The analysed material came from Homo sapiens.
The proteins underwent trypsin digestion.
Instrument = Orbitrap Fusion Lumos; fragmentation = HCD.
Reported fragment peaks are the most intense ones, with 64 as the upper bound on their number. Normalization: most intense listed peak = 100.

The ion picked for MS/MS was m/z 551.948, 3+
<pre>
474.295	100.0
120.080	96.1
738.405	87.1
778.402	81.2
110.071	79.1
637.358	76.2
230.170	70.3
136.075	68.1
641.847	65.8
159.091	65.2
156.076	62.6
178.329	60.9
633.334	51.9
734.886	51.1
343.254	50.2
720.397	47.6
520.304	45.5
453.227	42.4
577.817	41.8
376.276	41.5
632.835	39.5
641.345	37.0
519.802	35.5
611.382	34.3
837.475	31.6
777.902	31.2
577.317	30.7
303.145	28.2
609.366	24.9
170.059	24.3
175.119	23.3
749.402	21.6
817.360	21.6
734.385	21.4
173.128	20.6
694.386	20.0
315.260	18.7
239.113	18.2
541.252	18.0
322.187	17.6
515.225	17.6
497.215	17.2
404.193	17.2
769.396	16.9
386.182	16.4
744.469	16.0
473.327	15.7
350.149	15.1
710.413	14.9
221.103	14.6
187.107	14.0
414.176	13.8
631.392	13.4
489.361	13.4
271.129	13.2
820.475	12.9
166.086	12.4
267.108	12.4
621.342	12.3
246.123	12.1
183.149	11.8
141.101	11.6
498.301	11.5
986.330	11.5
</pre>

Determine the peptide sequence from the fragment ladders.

With m/z 551.948 and charge 3+, the precursor has a neutral mass of 1652.822 Da.

The y series is read from the C-terminus and starts from water plus a proton (19.018):
y1 156.076: +137.058 = H
y2 303.145: +147.069 = F
y3 404.193: +101.048 = T
y4 541.252: +137.059 = H
y6 817.360: +276.108 = a gap, perhaps E + F
Interval from the last y ion to the full peptide (MH+): 836.47 = a gap, left open

Beginning at a proton (1.007), read the b ions from the N-terminus:
b1 343.254: +342.247 = L/I with the terminal +229.16
b2 474.295: +131.041 = M
b3 637.358: +163.063 = Y
b4 738.405: +101.047 = T
b5 837.475: +99.070 = V

That gives [+229.1629]-LMYTV[276.108]HTFH; these steps do not settle the rest. L = Leu or Ile.

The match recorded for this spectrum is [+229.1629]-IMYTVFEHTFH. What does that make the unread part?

276.108 = FE (calculated 276.111)
Total: 1652.822 Da calculated, 1652.822 Da from the precursor.

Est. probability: 99%
Annotation: 156.076 -> y1 | 303.145 -> y2 | 404.193 -> y3 | 541.252 -> y4 | 271.129 -> y4++ | 817.360 -> y6 | 343.254 -> b1 | 474.295 -> b2 | 637.358 -> b3 | 738.405 -> b4 | 837.475 -> b5 | 386.182 -> y3-H2O | 720.397 -> b4-H2O | 315.260 -> a1 | 609.366 -> a3 | 710.413 -> a4 | 221.103 -> int HT-H2O | 239.113 -> int HT | 267.108 -> int EH | 414.176 -> int FEH | 515.225 -> int FEHT | 110.071 -> imm H | 120.080 -> imm F | 136.075 -> imm Y | 230.170 -> tag ion